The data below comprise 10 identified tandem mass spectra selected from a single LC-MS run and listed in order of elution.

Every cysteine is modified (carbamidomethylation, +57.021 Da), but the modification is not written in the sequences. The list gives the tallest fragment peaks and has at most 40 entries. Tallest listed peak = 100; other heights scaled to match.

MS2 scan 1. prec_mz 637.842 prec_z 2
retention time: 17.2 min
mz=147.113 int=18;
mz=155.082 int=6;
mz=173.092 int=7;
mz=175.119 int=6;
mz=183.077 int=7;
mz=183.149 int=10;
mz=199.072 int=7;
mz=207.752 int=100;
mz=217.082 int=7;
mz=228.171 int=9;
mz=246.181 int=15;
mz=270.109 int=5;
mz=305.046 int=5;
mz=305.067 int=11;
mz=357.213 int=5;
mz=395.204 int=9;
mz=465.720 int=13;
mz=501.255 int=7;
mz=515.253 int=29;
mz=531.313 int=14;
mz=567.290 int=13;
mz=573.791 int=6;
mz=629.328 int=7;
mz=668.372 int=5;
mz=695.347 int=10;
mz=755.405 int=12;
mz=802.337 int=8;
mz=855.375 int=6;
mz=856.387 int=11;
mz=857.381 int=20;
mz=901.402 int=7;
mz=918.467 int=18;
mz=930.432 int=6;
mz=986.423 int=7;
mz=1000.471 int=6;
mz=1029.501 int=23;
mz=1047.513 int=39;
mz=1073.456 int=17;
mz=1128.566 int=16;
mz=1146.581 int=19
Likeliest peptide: KVEYSHGEVVK
Chance of being right: 99%
Mods: none; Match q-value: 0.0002
Explained peaks: y_1 = 147.113, b_2 = 228.171, y_2 = 246.181, b_3 = 357.213, b_8^2 = 465.720, b_9^2 = 515.253, y_5 = 531.313, y_10^2 = 573.791, prec-NH3^2 = 629.328, y_6 = 668.372, y_7 = 755.405, y_8 = 918.467, b_8 = 930.432, b_9 = 1029.501, y_9 = 1047.513, b_10 = 1128.566, y_10 = 1146.581
Probably co-isolated: EASECQTAGYR, 2+, precursor 636.27. Ions: y_1 = 175.119, y_3 = 395.204, y_5 = 567.290, y_6 = 695.347, y_7 = 855.375

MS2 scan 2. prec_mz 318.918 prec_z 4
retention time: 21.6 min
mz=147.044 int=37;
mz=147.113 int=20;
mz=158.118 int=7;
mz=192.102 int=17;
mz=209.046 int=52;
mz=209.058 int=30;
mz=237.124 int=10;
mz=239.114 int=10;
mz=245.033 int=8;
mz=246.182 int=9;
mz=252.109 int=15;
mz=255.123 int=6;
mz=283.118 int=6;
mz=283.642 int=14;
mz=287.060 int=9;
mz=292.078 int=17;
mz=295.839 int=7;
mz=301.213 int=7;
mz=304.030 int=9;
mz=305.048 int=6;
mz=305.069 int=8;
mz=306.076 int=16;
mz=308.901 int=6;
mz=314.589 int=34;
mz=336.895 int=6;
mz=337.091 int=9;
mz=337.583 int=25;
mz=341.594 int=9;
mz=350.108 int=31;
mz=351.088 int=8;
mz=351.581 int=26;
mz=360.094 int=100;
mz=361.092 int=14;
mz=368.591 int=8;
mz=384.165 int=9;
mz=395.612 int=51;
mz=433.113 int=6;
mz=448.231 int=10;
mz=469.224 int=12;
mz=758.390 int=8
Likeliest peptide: LYTHNHNFVK
Chance of being right: 90%
Mods: none; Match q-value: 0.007
Explained peaks: y_1 = 147.113, y_2 = 246.182, y_7^2 = 448.231, y_6 = 758.390

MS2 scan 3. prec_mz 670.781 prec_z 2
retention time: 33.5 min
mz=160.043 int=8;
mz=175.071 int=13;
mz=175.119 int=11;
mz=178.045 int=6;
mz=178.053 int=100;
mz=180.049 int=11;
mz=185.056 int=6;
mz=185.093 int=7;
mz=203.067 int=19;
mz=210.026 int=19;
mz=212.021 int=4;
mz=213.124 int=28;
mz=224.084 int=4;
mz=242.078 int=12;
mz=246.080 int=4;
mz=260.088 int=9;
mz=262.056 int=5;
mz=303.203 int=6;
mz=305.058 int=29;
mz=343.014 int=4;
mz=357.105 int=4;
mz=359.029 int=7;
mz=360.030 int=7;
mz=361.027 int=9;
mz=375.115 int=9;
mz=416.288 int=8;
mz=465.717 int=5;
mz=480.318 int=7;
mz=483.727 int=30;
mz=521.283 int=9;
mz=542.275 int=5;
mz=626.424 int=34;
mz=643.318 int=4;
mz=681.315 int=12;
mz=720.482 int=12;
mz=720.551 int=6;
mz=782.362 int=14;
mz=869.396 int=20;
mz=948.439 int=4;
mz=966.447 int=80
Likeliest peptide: DSGDPSTCAFQR
Chance of being right: 99%
Mods: only the fixed ones; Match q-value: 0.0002
Explained peaks: a_2 = 175.071, y_1 = 175.119, b_2-H2O = 185.056, internal-PS = 185.093, b_2 = 203.067, b_3-H2O = 242.078, b_3 = 260.088, b_4-H2O = 357.105, b_4 = 375.115, y_8^2 = 483.727, y_4 = 521.283, y_5 = 681.315, y_6 = 782.362, y_7 = 869.396, y_8-H2O = 948.439, y_8 = 966.447

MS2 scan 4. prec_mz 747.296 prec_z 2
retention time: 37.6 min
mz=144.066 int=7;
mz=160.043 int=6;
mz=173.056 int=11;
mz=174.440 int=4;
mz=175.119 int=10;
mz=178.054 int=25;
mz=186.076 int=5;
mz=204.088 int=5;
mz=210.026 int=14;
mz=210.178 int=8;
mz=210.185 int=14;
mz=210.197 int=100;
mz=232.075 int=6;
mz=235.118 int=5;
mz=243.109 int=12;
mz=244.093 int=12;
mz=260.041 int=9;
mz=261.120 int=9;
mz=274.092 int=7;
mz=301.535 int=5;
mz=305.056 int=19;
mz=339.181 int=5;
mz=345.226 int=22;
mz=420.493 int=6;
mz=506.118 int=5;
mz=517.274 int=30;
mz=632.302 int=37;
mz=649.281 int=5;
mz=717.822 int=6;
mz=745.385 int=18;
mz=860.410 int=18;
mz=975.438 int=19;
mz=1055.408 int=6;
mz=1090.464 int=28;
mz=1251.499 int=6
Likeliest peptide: GDACDDDIDGDGIR
Chance of being right: 99%
Mods: only the fixed ones; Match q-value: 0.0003
Explained peaks: b_2 = 173.056, y_1 = 175.119, internal-AC = 232.075, b_3 = 244.093, y_3 = 345.226, internal-CDDD = 506.118, y_5 = 517.274, y_6 = 632.302, y_7 = 745.385, y_8 = 860.410, y_9 = 975.438, y_10 = 1090.464

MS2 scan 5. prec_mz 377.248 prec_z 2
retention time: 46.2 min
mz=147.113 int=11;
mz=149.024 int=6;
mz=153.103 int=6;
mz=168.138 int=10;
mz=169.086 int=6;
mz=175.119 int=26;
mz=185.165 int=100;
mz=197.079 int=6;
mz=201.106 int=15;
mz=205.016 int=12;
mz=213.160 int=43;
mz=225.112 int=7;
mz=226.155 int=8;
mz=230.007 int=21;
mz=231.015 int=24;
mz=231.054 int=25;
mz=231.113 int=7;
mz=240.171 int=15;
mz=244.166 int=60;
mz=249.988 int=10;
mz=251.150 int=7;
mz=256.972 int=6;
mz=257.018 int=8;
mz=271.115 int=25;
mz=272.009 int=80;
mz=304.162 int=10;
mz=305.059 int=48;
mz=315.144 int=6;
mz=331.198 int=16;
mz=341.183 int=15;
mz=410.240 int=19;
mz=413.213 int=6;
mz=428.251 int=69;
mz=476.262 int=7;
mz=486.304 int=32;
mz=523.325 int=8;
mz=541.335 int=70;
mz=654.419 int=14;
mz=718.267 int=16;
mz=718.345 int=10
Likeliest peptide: VIIPSPK
Chance of being right: 99%
Mods: none; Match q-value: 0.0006
Explained peaks: y_1 = 147.113, a_2 = 185.165, b_2 = 213.160, y_2-H2O = 226.155, y_2 = 244.166, y_3 = 331.198, y_4-H2O = 410.240, y_4 = 428.251, y_5-H2O = 523.325, y_5 = 541.335, y_6 = 654.419

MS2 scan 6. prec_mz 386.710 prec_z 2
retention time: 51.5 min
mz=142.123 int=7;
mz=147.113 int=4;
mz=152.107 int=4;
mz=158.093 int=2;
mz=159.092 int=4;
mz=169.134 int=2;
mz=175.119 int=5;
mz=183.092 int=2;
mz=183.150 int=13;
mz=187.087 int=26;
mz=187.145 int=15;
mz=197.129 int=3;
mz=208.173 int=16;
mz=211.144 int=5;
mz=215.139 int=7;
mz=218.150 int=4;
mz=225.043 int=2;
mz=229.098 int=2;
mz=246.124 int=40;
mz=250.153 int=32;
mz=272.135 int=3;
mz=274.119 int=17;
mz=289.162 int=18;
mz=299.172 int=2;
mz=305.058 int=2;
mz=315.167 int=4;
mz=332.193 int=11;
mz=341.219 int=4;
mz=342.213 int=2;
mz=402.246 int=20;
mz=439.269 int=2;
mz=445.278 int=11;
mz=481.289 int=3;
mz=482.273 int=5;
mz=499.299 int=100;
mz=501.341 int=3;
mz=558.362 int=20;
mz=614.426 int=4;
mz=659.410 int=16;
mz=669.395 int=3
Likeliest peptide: SWPLGGR
Chance of being right: 90%
Mods: none; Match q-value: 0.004
Explained peaks: y_1-NH3 = 158.093, immonium W = 159.092, y_1 = 175.119, internal-PL-CO = 183.150, internal-PL = 211.144, a_2 = 246.124, y_5^2 = 250.153, y_3-NH3 = 272.135, b_2 = 274.119, y_3 = 289.162, y_4 = 402.246, y_5-NH3 = 482.273, y_5 = 499.299

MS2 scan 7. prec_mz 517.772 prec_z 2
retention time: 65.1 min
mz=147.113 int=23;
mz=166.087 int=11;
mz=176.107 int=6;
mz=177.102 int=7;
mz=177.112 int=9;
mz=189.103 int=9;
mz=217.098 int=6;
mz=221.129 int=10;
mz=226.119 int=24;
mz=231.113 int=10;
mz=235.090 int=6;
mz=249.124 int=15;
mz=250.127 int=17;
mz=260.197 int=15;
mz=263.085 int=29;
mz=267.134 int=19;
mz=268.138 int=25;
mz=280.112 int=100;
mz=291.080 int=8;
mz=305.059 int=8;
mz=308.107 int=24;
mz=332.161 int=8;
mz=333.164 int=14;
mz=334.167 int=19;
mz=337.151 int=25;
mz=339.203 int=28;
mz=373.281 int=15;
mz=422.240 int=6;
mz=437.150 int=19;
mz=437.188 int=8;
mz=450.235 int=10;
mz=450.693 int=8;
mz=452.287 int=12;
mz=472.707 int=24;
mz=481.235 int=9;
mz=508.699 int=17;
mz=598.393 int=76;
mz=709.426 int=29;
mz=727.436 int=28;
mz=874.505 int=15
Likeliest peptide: CFEPQLLK
Chance of being right: 99%
Mods: only the fixed ones; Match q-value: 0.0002
Explained peaks: y_1 = 147.113, internal-PQ = 226.119, y_2 = 260.197, a_2 = 280.112, b_2 = 308.107, internal-PQL = 339.203, y_3 = 373.281, b_3 = 437.150, internal-PQLL = 452.287, y_5 = 598.393, y_6-H2O = 709.426, y_6 = 727.436, y_7 = 874.505

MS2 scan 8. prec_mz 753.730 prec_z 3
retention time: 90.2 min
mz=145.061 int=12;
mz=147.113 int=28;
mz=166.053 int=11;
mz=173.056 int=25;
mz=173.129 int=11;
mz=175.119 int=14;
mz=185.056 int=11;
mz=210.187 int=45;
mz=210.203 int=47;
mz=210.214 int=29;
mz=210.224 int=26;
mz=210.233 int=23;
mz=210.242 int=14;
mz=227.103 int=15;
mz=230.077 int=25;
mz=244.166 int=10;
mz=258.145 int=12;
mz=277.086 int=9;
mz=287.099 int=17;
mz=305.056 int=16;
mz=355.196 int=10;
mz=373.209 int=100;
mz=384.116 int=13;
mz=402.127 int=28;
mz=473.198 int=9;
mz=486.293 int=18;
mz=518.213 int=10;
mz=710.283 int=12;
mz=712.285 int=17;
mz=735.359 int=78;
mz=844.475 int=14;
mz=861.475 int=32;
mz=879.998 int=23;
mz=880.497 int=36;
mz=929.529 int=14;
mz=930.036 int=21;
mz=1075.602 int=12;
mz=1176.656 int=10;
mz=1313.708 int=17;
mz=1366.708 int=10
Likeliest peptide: DGGGDVAFVKHTTIFEVLPEK
Chance of being right: 99%
Mods: none; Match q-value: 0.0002
Explained peaks: a_2 = 145.061, y_1 = 147.113, b_2 = 173.056, internal-PE = 227.103, b_3 = 230.077, y_2-H2O = 258.145, b_4 = 287.099, y_3-H2O = 355.196, y_3 = 373.209, b_5-H2O = 384.116, b_5 = 402.127, y_4 = 486.293, y_14^2 = 844.475, y_7 = 861.475, y_15^2 = 879.998, y_15^2+i = 880.497, y_16^2 = 929.529, y_16^2+i = 930.036, y_9 = 1075.602, y_10 = 1176.656, y_11 = 1313.708

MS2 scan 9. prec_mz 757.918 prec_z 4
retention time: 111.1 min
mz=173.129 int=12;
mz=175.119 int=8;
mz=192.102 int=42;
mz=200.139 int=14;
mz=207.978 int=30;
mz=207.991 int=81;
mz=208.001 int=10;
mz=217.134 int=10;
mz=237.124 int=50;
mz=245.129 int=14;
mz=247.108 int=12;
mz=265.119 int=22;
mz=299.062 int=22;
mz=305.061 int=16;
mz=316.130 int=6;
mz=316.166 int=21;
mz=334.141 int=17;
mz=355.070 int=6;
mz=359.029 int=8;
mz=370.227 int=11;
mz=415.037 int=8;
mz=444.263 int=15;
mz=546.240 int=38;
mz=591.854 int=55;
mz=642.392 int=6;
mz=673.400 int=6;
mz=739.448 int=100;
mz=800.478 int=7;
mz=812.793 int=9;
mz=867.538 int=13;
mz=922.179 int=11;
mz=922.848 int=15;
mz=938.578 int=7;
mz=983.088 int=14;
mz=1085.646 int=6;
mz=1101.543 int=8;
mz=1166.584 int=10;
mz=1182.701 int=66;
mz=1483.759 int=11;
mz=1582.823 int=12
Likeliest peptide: YTSLEGFEHPVAVFLGVPFAKPPLGSLR
Chance of being right: 90%
Mods: none; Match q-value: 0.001
Explained peaks: y_1 = 175.119, internal-AK = 200.139, internal-PF-CO = 217.134, a_2 = 237.124, internal-PF = 245.129, b_2-H2O = 247.108, b_2 = 265.119, internal-PFA = 316.166, b_3-H2O = 334.141, y_7^2 = 370.227, internal-PFAK = 444.263, y_11^2 = 591.854, y_6 = 642.392, y_7 = 739.448, y_8 = 867.538, y_26^3 = 922.179, y_9 = 938.578, y_19^2 = 983.088, y_10 = 1085.646, y_11 = 1182.701

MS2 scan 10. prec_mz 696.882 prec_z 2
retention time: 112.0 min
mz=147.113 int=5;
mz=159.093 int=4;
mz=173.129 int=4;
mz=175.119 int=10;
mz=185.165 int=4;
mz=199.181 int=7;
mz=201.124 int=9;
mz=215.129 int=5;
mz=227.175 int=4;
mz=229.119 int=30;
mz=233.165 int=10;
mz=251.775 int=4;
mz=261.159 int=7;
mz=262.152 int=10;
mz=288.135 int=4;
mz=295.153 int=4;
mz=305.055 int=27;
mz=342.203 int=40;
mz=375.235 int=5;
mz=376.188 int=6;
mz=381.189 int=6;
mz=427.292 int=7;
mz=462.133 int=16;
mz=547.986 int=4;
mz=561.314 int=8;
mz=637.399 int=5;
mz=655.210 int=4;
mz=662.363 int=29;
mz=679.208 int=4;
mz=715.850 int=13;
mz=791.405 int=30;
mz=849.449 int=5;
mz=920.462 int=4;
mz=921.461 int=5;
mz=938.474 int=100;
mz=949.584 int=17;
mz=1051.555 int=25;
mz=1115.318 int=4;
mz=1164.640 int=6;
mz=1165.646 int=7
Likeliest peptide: LDLLFETWISR
Chance of being right: 99%
Mods: none; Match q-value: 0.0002
Explained peaks: immonium W = 159.093, y_1 = 175.119, internal-LL-CO = 199.181, a_2 = 201.124, internal-LL = 227.175, b_2 = 229.119, internal-LF-CO = 233.165, internal-LF = 261.159, y_2 = 262.152, internal-TW = 288.135, b_3 = 342.203, y_3 = 375.235, y_4 = 561.314, y_5 = 662.363, y_6 = 791.405, y_7-H2O = 920.462, y_7-H2O+i = 921.461, y_7 = 938.474, y_8 = 1051.555, y_9 = 1164.640, y_9+i = 1165.646

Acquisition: Species of origin: Mus musculus. Sample details: material: cerebrospinal fluid. enzyme=trypsin. Spectra from Q Exactive HF, fragmentation method HCD.